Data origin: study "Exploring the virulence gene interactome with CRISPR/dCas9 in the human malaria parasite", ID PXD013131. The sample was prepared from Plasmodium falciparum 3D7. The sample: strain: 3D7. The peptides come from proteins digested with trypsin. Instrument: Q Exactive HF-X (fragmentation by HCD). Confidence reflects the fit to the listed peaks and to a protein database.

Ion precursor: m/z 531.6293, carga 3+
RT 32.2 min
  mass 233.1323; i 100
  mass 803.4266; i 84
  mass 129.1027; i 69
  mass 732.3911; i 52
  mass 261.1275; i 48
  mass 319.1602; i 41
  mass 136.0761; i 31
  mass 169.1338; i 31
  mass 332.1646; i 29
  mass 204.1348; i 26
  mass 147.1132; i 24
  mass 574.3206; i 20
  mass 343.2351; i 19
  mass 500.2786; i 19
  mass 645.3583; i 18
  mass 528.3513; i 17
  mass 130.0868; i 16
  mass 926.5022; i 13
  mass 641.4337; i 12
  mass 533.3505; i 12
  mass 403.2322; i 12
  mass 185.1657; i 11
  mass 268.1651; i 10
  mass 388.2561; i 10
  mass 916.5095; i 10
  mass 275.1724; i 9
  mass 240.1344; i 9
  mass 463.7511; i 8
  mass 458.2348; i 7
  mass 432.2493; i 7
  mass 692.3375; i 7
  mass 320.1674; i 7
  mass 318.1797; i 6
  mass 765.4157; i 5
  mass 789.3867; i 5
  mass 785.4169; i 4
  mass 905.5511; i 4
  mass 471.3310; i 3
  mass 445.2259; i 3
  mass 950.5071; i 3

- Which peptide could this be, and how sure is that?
    MKEVAETYLGKPVK (99%)

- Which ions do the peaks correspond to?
  129.10 = y1-H2O, 136.08 = immonium Y, 147.11 = y1, 343.24 = y3, 528.35 = y5, 130.09 = y1-NH3, 641.43 = y6, 789.39 = b7, 905.55 = y8, 471.33 = y4